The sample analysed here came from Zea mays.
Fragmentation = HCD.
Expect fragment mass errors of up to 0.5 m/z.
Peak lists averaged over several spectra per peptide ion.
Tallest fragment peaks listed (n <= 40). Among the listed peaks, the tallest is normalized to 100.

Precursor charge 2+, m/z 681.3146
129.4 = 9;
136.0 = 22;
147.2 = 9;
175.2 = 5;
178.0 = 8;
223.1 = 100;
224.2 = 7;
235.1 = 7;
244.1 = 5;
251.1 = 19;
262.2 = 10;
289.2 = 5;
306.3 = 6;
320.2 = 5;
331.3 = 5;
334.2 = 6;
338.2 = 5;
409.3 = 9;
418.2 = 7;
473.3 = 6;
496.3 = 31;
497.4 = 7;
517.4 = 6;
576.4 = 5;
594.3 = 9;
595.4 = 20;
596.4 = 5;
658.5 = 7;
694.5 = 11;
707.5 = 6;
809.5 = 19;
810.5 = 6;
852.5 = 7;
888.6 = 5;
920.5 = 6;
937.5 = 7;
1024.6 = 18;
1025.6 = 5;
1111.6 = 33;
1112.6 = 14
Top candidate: SYSSQDVVSFDK [high, 99%]
Modified residues: none
Molecular formula: C59H88N14O23
Annotated peaks: 147.2: y1; 262.2: y2; 409.3: y3; 496.3: y4; 595.4: y5; 694.5: y6; 809.5: y7; 937.5: y8; 1024.6: y9; 1111.6: y10; 251.1: b2; 338.2: b3; 244.1: y2-H2O; 920.5: y8-NH3; 320.2: b3-H2O; 223.1: a2; 136.0: Y immonium; 497.4: y4 M+1; 596.4: y5 M+1; 810.5: y7 M+1; 1025.6: y9 M+1; 1112.6: y10 M+1